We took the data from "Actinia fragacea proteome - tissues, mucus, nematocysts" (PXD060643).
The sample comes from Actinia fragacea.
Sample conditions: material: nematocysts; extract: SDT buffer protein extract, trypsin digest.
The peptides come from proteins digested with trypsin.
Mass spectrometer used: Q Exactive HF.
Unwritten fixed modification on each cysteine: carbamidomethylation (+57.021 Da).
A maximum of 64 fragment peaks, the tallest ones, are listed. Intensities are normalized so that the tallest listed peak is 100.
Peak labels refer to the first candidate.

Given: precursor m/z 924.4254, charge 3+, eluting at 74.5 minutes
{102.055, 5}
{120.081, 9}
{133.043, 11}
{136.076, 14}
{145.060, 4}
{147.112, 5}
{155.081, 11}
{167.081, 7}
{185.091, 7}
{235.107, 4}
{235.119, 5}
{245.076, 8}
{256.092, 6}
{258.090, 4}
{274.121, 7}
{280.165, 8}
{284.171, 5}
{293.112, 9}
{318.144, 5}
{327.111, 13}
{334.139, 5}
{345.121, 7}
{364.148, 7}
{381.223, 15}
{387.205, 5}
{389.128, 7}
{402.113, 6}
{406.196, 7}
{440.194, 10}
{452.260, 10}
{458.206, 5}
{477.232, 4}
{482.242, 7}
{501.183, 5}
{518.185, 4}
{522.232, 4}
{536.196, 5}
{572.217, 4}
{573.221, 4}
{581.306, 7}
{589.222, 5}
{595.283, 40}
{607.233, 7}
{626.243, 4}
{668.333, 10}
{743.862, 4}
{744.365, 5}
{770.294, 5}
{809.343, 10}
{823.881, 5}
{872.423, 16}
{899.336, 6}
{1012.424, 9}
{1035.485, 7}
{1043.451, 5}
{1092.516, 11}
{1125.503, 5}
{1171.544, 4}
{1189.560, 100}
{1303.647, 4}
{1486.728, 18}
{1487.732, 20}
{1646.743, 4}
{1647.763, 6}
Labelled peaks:
m/z 147.112: y1 +K
m/z 284.171: y2 +H
m/z 381.223: y3 +P
m/z 452.260: y4 +A
m/z 581.306: y5 +E
m/z 668.333: y6 +S
m/z 872.423: y8 +GF
m/z 1035.485: y9 +Y
m/z 1092.516: y10 +G
m/z 1189.560: y11 +P
m/z 595.283: y11++
m/z 1486.728: y14 +PSI
m/z 743.862: y14++
m/z 1646.743: y15 +C
m/z 823.881: y15++
m/z 145.060: b2 +GS
m/z 389.128: b4 +ED
m/z 536.196: b5 +F
m/z 607.233: b6 +A
m/z 770.294: b7 +Y
m/z 899.336: b8 +E
m/z 1012.424: b9 +I
m/z 1125.503: b10 +I
m/z 1171.544: y11-H2O
m/z 256.092: b3-H2O
m/z 518.185: b5-H2O
m/z 589.222: b6-H2O
m/z 155.081: PG internal
m/z 167.081: PS-H2O internal
m/z 185.091: PS internal
m/z 235.107: AY internal
m/z 235.119: PH internal
m/z 245.076: ED internal
m/z 258.090: CP internal
m/z 274.121: IC internal
m/z 293.112: YE internal
m/z 318.144: PGY internal
m/z 327.111: CPS-H2O internal
m/z 334.139: DFA internal
m/z 345.121: CPS internal
m/z 364.148: AYE internal
m/z 387.205: IIC internal
m/z 406.196: YEI internal
m/z 458.206: ICPS internal
m/z 477.232: AYEI internal
m/z 522.232: PGYGF internal
m/z 102.055: E immonium
m/z 120.081: F immonium
m/z 133.043: C(cam) immonium
m/z 136.076: Y immonium
m/z 744.365: y14++ 13C
m/z 1487.732: y14 13C
Proposed sequence: GSEDFAYEIICPSIPGYGFSEAPHK [99%]
Calculated mass: 2770.2585 Da; Intensity explained: 87%; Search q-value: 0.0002; Source protein: Epoxide hydrolase 1-like (LOC116306879, A0A6P8IZD5); Observed mass: 2770.254 Da